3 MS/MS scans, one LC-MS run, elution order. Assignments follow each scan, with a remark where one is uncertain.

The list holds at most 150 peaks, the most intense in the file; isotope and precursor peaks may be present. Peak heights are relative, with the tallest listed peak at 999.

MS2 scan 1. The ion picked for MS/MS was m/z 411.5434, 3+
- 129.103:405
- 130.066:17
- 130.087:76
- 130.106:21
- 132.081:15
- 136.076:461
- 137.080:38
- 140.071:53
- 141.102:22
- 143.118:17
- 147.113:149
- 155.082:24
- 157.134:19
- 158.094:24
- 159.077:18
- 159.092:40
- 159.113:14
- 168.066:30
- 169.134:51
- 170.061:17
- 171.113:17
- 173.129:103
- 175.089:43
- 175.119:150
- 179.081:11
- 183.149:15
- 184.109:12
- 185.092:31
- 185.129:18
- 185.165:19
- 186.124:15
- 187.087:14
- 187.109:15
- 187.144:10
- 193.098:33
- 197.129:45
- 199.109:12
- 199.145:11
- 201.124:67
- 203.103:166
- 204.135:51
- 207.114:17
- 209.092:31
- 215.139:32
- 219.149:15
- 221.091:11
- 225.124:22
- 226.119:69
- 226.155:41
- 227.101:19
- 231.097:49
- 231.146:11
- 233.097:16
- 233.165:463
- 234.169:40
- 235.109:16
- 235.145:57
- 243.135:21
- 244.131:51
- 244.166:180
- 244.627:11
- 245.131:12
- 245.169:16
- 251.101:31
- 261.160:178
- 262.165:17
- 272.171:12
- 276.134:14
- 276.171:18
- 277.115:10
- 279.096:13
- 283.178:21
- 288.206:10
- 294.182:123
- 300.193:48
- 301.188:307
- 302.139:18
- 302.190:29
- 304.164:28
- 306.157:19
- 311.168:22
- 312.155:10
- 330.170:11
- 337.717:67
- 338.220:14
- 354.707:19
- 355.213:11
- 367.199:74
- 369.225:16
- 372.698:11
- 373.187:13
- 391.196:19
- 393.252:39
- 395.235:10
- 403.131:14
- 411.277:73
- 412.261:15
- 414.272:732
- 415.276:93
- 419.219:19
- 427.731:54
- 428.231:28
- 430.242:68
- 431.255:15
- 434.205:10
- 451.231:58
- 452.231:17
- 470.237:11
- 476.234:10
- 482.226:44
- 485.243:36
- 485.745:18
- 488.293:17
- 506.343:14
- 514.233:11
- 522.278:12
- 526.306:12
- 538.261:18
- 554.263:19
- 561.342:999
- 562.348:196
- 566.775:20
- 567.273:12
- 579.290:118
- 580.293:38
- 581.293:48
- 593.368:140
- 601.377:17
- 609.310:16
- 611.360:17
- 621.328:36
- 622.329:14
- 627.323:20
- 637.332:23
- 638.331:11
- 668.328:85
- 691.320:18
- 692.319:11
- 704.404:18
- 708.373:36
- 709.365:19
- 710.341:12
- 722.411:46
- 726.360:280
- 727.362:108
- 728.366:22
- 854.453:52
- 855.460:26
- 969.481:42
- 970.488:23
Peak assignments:
136.076,Y immonium
137.080,Y immonium isotope
158.094,y1-NH3
175.119,y1
226.119,y3^2+
235.145,a2
244.627,b4-H2O^2+
245.131,b2-H2O
304.164,y2
391.196,b6^2+
419.219,y6-NH3^2+
427.731,y6^2+
428.231,y6^2+ isotope
434.205,y3-NH3
451.231,y3
452.231,y3 isotope
476.234,y7-H2O^2+
485.243,y7^2+
485.745,y7^2+ isotope
566.775,y8^2+
567.273,y8^2+ isotope
579.290,y4
580.293,y4 isotope
726.360,y5
727.362,y5 isotope
728.366,y5 2nd isotope
854.453,y6
855.460,y6 isotope
969.481,y7
970.488,y7 isotope
Leading candidate: VYDKFQFER isolated at M+1 (99%)
Calculated monoisotopic mass: 1230.6033 Da; Bond coverage: 8 of 8; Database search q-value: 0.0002; Organism: Bombyx mori; Neutral mass: 1231.608 Da (M+1 peak)

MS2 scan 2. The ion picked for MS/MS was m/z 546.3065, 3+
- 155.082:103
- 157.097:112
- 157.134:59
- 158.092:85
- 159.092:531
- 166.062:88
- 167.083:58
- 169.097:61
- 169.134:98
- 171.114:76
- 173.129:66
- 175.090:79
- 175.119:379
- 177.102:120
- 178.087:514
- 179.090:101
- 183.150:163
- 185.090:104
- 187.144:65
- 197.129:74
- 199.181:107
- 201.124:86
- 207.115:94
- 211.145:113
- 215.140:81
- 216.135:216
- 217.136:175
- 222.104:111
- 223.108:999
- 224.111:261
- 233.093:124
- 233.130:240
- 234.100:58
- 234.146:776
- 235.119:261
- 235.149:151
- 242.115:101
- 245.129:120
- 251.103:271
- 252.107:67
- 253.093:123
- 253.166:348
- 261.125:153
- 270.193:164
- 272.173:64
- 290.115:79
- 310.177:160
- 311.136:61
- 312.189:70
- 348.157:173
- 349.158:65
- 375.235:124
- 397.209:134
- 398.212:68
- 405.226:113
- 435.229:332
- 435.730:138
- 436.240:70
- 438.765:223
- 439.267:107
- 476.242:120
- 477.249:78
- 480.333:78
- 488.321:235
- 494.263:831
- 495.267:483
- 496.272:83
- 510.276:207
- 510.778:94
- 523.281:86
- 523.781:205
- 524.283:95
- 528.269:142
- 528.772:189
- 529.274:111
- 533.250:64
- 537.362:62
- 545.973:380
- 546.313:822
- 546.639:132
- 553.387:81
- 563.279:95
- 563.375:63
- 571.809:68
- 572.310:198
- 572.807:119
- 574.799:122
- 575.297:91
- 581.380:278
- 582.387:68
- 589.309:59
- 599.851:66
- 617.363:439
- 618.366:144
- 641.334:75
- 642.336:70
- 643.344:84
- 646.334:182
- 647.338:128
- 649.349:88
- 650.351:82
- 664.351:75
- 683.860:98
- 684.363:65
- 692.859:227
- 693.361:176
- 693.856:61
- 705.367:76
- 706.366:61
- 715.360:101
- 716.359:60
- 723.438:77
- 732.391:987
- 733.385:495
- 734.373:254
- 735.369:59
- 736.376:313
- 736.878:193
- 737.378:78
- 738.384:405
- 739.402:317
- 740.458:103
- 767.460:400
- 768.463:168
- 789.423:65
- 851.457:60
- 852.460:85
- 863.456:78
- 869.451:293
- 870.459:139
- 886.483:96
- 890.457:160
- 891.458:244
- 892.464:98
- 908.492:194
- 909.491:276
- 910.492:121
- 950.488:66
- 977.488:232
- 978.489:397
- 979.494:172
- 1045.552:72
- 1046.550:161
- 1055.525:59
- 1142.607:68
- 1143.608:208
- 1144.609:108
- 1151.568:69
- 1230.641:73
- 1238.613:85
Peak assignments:
158.092,y1-NH3
159.092,W immonium
175.119,y1
253.166,b2-NH3
270.193,b2
375.235,y3
435.229,y7^2+
435.730,y7^2+ isotope
480.333,b4
488.321,y4
510.276,b8^2+
510.778,b8^2+ isotope
528.269,y8^2+
528.772,y8^2+ isotope
529.274,y8^2+ 2nd isotope
545.973,parent^3+
546.313,parent^3+ isotope
553.387,a5
574.799,b9^2+
575.297,b9^2+ isotope
581.380,b5
582.387,b5 isotope
617.363,y5
618.366,y5 isotope
683.860,y11^2+
684.363,y11^2+ isotope
715.360,y6-NH3
716.359,y6-NH3 isotope
732.391,y6
767.460,b6
768.463,b6 isotope
869.451,y7
870.459,y7 isotope
1055.525,y8
Leading candidate: IRPLTWHDEISLR isolated at M+1 (99%)
Calculated monoisotopic mass: 1634.8893 Da; Bond coverage: 9 of 12; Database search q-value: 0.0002; Organism: Bombyx mori; Neutral mass: 1635.898 Da (M+1 peak)

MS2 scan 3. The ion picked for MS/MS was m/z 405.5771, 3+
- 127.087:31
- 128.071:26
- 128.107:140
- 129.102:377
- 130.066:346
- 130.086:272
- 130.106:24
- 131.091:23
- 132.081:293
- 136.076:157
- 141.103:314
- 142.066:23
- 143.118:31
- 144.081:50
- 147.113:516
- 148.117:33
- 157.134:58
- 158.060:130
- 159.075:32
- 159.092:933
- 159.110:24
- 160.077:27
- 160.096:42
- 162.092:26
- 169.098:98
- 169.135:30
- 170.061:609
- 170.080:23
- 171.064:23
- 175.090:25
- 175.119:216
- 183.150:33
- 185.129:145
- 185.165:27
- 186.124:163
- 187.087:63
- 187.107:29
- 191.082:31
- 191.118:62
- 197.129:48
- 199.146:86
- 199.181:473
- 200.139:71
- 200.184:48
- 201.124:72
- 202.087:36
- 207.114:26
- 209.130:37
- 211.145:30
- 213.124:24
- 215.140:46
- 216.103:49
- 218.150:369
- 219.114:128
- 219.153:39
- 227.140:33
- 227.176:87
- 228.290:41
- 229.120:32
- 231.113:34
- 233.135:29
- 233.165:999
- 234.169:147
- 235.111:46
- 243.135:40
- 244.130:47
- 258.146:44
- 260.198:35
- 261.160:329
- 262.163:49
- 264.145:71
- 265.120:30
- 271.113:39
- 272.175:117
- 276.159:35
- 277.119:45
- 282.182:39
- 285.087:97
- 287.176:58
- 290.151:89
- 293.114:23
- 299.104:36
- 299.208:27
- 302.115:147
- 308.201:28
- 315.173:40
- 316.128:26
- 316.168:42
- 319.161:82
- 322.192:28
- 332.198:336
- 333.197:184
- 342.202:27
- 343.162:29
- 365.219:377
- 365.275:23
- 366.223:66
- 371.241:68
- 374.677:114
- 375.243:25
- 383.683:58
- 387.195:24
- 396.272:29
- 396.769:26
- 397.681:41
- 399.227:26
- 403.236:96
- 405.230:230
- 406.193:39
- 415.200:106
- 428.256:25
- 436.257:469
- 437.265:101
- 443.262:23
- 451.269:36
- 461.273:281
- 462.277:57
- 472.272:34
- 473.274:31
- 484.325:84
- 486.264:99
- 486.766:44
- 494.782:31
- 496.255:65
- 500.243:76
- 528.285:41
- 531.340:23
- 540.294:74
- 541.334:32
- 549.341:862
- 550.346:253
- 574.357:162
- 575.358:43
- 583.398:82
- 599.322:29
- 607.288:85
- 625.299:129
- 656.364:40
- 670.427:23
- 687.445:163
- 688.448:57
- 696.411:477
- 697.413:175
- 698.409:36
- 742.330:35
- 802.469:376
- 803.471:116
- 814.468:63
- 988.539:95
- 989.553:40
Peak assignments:
129.102,y1-H2O
130.066,y2-NH3^2+
130.086,y1-NH3
130.106,y1-H2O isotope
131.091,y1-NH3 isotope
147.113,y1
148.117,y1 isotope
159.092,W immonium
160.096,W immonium isotope
199.181,a2
200.184,a2 isotope
227.176,b2
258.146,y2-H2O
276.159,y2
342.202,internal DLI
415.200,internal IWD
443.262,y3-H2O
461.273,y3
462.277,y3 isotope
486.264,y7-NH3^2+
486.766,y7-NH3^2+ isotope
494.782,y7^2+
528.285,b4
541.334,internal LIK(+57.02)E
574.357,y4
575.358,y4 isotope
670.427,y5-NH3
687.445,y5
688.448,y5 isotope
802.469,y6
803.471,y6 isotope
988.539,y7
Leading candidate: IIWDLIK(+57.02)EK (75%)
Neutral mass: 1213.709 Da

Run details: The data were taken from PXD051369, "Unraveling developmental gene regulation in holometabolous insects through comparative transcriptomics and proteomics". The sample derives from Bombyx mori. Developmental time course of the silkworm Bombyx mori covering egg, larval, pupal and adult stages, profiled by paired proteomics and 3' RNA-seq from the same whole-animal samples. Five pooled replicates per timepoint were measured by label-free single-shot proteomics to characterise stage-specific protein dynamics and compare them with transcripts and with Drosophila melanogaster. Recorded for this sample: material: whole animal; time: pupa, day 3 post-pupation; stage: pupa. The proteins had been digested by trypsin. Acquisition details: instrument Orbitrap Exploris 480, fragmentation HCD.